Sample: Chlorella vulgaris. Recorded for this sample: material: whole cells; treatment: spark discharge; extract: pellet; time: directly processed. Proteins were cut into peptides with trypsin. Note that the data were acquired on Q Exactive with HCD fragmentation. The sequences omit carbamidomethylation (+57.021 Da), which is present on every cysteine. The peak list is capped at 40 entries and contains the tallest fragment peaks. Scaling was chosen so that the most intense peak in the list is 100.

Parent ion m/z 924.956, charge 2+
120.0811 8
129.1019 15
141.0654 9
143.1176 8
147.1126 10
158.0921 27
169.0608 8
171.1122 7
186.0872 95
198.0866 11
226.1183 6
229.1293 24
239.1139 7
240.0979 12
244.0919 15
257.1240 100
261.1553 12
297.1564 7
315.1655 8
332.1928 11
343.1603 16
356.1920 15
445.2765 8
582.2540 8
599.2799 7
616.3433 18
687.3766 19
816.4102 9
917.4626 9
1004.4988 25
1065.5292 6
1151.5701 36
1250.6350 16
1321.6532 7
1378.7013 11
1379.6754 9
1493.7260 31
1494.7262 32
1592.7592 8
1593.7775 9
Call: NAAVN(deam)GAVFSTEAGNLANK (confidence 0.95)
Modifications: deamidation on N5
Molecular formula: C78H125N23O29
Monoisotopic mass: 1847.9014 Da
Intensity explained: 88%
Species: Chlorella vulgaris
Order not shown by the fragments: N1-A2, G6-A7, T11-E12, G14-N15
Peak assignments:
120.0811: imm F
129.1019: y1-H2O
143.1176: internal AV-CO
147.1126: y1
158.0921: a2
169.0608: b2-NH3
171.1122: internal AV
186.0872: b2
229.1293: a3
239.1139: b3-H2O
240.0979: b3-NH3
244.0919: internal N(deam)GA
257.1240: b3
261.1553: y2
315.1655: y3-NH3
332.1928: y3
343.1603: internal AVN(deam)G
356.1920: b4
445.2765: y4
582.2540: b7-NH3
599.2799: b7
616.3433: y6
687.3766: y7
917.4626: y9
1004.4988: y10
1151.5701: y11
1250.6350: y12
1378.7013: y14
1493.7260: y15
1494.7262: y15 iso1